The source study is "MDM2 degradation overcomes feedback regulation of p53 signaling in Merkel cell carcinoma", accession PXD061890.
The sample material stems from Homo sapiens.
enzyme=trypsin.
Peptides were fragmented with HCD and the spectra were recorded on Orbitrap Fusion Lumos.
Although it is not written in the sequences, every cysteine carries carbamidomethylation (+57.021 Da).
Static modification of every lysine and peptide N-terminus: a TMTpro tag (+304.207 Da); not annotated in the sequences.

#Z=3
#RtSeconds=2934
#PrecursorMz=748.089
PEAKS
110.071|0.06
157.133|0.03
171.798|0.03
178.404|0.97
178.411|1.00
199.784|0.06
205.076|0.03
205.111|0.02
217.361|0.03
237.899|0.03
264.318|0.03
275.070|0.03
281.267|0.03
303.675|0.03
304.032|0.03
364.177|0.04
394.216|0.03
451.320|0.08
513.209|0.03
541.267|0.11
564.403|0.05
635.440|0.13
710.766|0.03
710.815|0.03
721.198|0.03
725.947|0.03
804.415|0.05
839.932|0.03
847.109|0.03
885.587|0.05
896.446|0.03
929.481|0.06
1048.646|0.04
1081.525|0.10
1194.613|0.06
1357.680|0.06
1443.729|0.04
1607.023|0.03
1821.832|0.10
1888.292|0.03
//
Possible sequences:
1. GVSSCTNALYHLAIK (confident)
Elemental formula: C87[13C]14H166N22[15N]4O28S | Monoisotopic mass: 2241.2437 Da | Explained intensity: 20% | Protein match: A-kinase anchor protein 11 (AKAP11, Q9UKA4) | Residues whose order the peaks leave open: G1-T6, N7-A8, H11-L12
Interpreted peaks:
mz,ion
110.071,immonium H
451.320,y1
564.403,y2
635.440,y3
804.415,b12++
839.932,b13++
885.587,y5
896.446,b6
1048.646,y6
1081.525,b8
1194.613,b9
1357.680,b10